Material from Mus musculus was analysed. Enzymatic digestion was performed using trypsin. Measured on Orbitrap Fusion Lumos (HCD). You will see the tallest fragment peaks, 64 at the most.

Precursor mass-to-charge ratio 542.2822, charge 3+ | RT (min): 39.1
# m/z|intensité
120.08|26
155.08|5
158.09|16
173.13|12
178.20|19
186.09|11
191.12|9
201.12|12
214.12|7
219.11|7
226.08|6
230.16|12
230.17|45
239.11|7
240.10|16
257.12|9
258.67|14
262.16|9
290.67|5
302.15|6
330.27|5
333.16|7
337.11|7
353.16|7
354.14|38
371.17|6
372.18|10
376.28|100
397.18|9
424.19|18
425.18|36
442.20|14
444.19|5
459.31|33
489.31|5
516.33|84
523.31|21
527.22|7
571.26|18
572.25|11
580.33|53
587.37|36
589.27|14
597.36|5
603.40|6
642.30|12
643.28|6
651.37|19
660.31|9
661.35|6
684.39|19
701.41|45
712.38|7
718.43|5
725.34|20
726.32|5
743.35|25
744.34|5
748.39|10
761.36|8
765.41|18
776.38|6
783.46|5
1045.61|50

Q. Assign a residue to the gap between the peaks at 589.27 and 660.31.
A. It works out to 71.04, which fits alanine (A) (residue mass 71.04).

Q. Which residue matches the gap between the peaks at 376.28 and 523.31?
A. The spacing comes out at 147.03. That corresponds to methionine (M) with oxidation, residue mass 147.04.

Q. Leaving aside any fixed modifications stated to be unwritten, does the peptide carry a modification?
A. Yes, it has oxidation on M12 and a TMT 6/10/11-plex tag on K13.

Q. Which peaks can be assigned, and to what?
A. 376.28 [y1]; 523.31 [y2]; 262.16 [y2++]; 580.33 [y3]; 290.67 [y3++]; 651.37 [y4]; 765.41 [y5]; 257.12 [b2]; 371.17 [b3]; 442.20 [b4]; 589.27 [b5]; 660.31 [b6]; 761.36 [b7]; 459.31 [y2-CH4SO]; 230.16 [y2-CH4SO++]; 516.33 [y3-CH4SO]; 258.67 [y3-CH4SO++]; 587.37 [y4-CH4SO]; 701.41 [y5-CH4SO]; 748.39 [y5-NH3]; 239.11 [b2-H2O]; 240.10 [b2-NH3]; 353.16 [b3-H2O]; 354.14 [b3-NH3]; 424.19 [b4-H2O]; 425.18 [b4-NH3]; 571.26 [b5-H2O]; 572.25 [b5-NH3]; 642.30 [b6-H2O]; 643.28 [b6-NH3]; 743.35 [b7-H2O]; 744.34 [b7-NH3]; 158.09 [internal-NA-CO]; 173.13 [internal-TV-CO]; 186.09 [internal-NA]; 191.12 [internal-AF-CO]; 201.12 [internal-TV]; 214.12 [internal-VN]; 219.11 [internal-AF]; 333.16 [internal-NAF]; 120.08 [imm(F)]; 230.17 [tag ion]

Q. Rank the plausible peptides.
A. QQNAFATVNAGM(+15.99)K(+229.16)
Certainty: 99%

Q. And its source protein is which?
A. Aldehyde oxidase 3 (Aox3, G3X982), residues 434 to 446.

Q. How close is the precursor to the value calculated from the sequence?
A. The mass error is +0.4 ppm, as the calculated m/z is 542.2820.